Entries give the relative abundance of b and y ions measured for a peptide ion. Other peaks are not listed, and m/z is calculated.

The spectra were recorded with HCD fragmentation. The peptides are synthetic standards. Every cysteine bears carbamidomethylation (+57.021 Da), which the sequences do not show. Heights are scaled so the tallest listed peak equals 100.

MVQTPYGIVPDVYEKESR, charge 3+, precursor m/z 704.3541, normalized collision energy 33
175.119(2) [y1]
231.116(20) [b2]
262.151(12) [y2]
359.175(22) [b3]
391.194(3) [y3]
406.201(4) [y6++]
455.735(7) [y7++]
460.222(10) [b4]
513.249(1) [y8++]
519.289(8) [y4]
561.775(39) [y9++]
611.309(12) [y10++]
648.331(8) [y5]
667.851(1) [y11++]
696.362(8) [y12++]
777.360(1) [b7]
777.894(6) [y13++]
811.394(11) [y6]
826.420(28) [y14++]
876.944(9) [y15++]
890.444(1) [b8]
910.463(12) [y7]
1025.490(5) [y8]
1122.543(100) [y9]
1221.611(25) [y10]
1334.695(3) [y11]
1391.717(10) [y12]
1554.780(3) [y13]
1651.833(2) [y14]

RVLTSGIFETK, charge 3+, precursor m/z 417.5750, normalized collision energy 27
147.113(38) [y1]
248.160(34) [y2]
256.177(10) [b2]
262.639(13) [y4++]
319.181(5) [y5++]
369.261(28) [b3]
377.203(9) [y3]
470.309(17) [b4]
524.271(100) [y4]
557.341(17) [b5]
614.362(89) [b6]
637.356(16) [y5]
694.377(28) [y6]
727.446(13) [b7]
781.409(17) [y7]

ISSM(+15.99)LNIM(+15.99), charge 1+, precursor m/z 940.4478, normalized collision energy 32
166.053(47) [y1]
279.137(36) [y2]
393.180(27) [y3]
435.191(100) [b4]
506.264(19) [y4]
548.275(29) [b5]
662.318(70) [b6]
775.402(35) [b7]

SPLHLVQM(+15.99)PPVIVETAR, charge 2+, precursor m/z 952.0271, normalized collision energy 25
175.119(7) [y1]
185.092(3) [b2]
246.156(3) [y2]
298.176(1) [b3]
347.204(6) [y3]
435.235(24) [b4]
476.246(4) [y4]
548.319(46) [b5]
575.315(6) [y5]
647.388(44) [b6]
688.399(6) [y6]
775.446(28) [b7]
803.443(42) [y14++]
859.985(12) [y15++]
884.520(4) [y8]
908.511(3) [y16++]
922.482(60) [b8]
981.573(100) [y9]
1019.534(3) [b9]
1128.608(24) [y10]
1215.655(1) [b11]
1256.667(33) [y11]
1328.740(1) [b12]
1355.735(29) [y12]
1427.808(1) [b13]
1468.819(15) [y13]
1556.850(1) [b14]
1605.878(1) [y14]

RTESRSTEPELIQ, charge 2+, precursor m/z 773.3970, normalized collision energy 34
147.076(41) [y1]
258.156(2) [b2]
260.160(22) [y2]
373.245(2) [y3]
387.199(23) [b3]
409.709(4) [b7++]
474.231(51) [b4]
522.757(5) [b9++]
587.278(100) [b10++]
599.340(16) [y5]
630.332(17) [b5]
643.820(63) [b11++]
700.362(53) [b12++]
947.454(9) [b8]
1072.563(1) [y9]
1159.595(14) [y10]
1173.549(2) [b10]
1286.634(2) [b11]
1288.638(2) [y11]
1389.686(7) [y12]
1399.718(1) [b12]

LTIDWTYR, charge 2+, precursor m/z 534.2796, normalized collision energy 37
175.119(20) [y1]
215.139(26) [b2]
338.182(8) [y2]
439.230(15) [y3]
443.250(1) [b4]
625.309(100) [y4]
740.336(82) [y5]
853.420(64) [y6]
954.468(34) [y7]

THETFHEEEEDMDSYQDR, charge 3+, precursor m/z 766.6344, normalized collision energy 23
175.119(9) [y1]
239.114(55) [b2]
368.156(9) [b3]
418.204(18) [y3]
441.691(18) [b7++]
506.212(27) [b8++]
570.733(45) [b9++]
635.255(55) [b10++]
668.300(45) [y5]
692.768(91) [b11++]
758.288(36) [b12++]
783.327(55) [y6]
815.802(45) [b13++]
859.318(18) [b14++]
914.367(36) [y7]
965.873(18) [y15++]
1029.394(36) [y8]
1030.395(100) [y16++]
1062.392(9) [b17++]
1158.437(18) [y9]
1287.479(9) [y10]

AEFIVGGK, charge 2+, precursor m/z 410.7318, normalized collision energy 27
147.113(13) [y1]
201.087(54) [b2]
204.134(6) [y2]
261.156(55) [y3]
310.692(5) [y6++]
348.155(8) [b3]
360.224(54) [y4]
375.213(4) [y7++]
473.308(32) [y5]
620.377(100) [y6]
749.419(10) [y7]

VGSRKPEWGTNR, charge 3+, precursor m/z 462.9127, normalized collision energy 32
157.097(3) [b2]
175.119(5) [y1]
289.162(1) [y2]
313.193(1) [b6++]
377.714(3) [b7++]
390.210(4) [y3]
400.230(2) [b4]
430.206(7) [y7++]
447.231(33) [y4]
470.754(3) [b8++]
494.254(1) [y8++]
499.264(1) [b9++]
528.325(8) [b5]
572.305(1) [y9++]
606.810(2) [b11++]
615.821(14) [y10++]
633.310(29) [y5]
644.331(100) [y11++]
754.421(5) [b7]
762.353(5) [y6]
859.406(6) [y7]
987.501(1) [y8]

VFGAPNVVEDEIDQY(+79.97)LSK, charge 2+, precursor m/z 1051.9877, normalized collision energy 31
147.113(10) [y1]
234.145(9) [y2]
247.144(15) [b2]
304.166(100) [b3]
586.298(8) [b6]
590.259(12) [y4]
685.367(8) [b7]
718.317(21) [y5]
833.344(46) [y6]
864.890(81) [y14++]
946.428(10) [y7]
1075.471(13) [y8]
1190.498(35) [y9]
1319.540(46) [y10]
1418.609(72) [y11]
1728.773(35) [y14]

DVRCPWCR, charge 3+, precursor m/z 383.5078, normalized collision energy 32
175.119(60) [y1]
215.103(8) [b2]
309.644(8) [y4++]
335.150(100) [y2]
371.204(34) [b3]
467.710(54) [y6++]
517.245(4) [y7++]
521.229(42) [y3]
531.234(35) [b4]
618.282(28) [y4]
778.312(8) [y5]

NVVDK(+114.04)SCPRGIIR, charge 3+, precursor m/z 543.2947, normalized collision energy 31
175.119(2) [y1]
214.119(10) [b2]
313.187(2) [b3]
356.235(1) [y6++]
436.250(2) [y7++]
479.766(7) [y8++]
600.835(15) [y9++]
658.349(36) [y10++]
707.883(100) [y11++]
757.417(4) [y12++]